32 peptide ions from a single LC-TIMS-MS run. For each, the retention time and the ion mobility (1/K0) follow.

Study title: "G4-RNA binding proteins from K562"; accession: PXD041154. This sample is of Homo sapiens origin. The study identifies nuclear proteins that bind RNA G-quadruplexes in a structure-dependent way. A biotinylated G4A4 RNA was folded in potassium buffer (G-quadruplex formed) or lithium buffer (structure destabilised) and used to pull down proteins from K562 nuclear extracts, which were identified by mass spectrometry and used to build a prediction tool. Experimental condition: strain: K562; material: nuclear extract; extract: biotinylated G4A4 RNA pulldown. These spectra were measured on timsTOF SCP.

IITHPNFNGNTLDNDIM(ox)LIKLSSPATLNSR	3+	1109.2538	35.6	1.198
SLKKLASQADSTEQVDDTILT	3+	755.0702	23.6	0.911
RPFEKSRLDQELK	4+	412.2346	13.8	0.746
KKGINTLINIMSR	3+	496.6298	24.5	0.746
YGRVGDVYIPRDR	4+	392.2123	17.4	0.728
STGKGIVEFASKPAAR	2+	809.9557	15.3	1.096
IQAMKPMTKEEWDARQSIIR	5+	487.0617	21.2	0.836
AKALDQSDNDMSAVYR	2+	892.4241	17.7	1.068
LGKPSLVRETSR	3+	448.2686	11.2	0.770
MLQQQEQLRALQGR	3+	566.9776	19.4	0.848
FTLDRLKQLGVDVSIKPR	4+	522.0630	29.4	0.825
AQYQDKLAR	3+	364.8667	10.5	0.700
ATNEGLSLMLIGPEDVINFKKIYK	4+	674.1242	41.1	0.868
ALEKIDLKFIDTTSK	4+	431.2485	26.5	0.786
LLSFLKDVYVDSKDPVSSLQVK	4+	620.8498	35.3	0.857
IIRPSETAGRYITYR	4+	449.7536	18.8	0.819
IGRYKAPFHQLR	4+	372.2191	13.8	0.712
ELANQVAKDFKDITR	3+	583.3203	26.4	0.836
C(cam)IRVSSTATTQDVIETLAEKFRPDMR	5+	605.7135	38.6	0.889
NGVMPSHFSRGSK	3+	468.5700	11.3	0.738
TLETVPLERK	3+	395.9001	16.2	0.719
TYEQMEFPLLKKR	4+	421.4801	25.7	0.721
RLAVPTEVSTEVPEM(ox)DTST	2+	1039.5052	24.3	1.145
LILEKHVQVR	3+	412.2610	13.8	0.769
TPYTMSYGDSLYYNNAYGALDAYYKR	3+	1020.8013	35.1	1.061
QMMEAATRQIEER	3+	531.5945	18.3	0.833
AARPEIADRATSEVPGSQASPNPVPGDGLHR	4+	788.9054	18.4	0.974
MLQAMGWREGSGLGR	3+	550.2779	24.6	0.807
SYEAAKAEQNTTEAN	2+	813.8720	10.5	0.996
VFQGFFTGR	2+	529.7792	30.4	0.842
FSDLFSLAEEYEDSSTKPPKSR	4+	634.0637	35.5	0.883
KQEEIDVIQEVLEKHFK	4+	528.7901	34.1	0.760